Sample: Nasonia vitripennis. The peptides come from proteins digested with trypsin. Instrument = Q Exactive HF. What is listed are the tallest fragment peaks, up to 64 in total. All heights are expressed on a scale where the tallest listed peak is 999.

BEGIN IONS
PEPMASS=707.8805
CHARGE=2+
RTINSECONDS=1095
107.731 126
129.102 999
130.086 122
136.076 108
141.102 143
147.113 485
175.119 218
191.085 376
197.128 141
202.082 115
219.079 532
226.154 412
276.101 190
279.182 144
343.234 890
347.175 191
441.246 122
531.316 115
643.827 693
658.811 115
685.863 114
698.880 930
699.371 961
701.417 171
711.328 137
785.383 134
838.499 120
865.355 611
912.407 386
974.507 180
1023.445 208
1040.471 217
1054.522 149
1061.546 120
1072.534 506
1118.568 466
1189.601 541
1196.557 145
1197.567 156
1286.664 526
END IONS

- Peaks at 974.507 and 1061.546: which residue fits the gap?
  A residue mass of 87.032, that of serine (S), matches the observed gap of 87.039.

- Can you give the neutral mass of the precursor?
  1413.746 Da, calculated as (m/z − 1.00728) × 2.

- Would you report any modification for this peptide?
  No modifications to list.

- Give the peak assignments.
  y1-H2O+ at 129.10, y1-NH3+ at 130.09, y1+ at 147.11, int PV at 197.13, b2+ at 226.15, b3-H2O+ at 279.18, y3+ at 343.23, b5+ at 441.25, y5+ at 531.32, y14++ at 643.83, precursor-H2O++ at 698.88, precursor-NH3++ at 699.37, y7+ at 701.42, b9+ at 785.38, y10+ at 974.51, b12-H2O+ at 1054.52, y11+ at 1061.55, b12+ at 1072.53, y12+ at 1118.57, y13+ at 1189.60, y14+ at 1286.66

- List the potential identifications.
  KPAGSASDAVSTPVK 0.99

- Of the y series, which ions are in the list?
  y1, y3, y5, y7, y10, y11, y12, y13 and y14.

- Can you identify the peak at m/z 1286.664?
  Ion: y14+. m/z: 1286.664. Corresponds to the last 14 residues (PAGSASDAVSTPVK), charge 1+.

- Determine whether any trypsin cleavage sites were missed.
  No.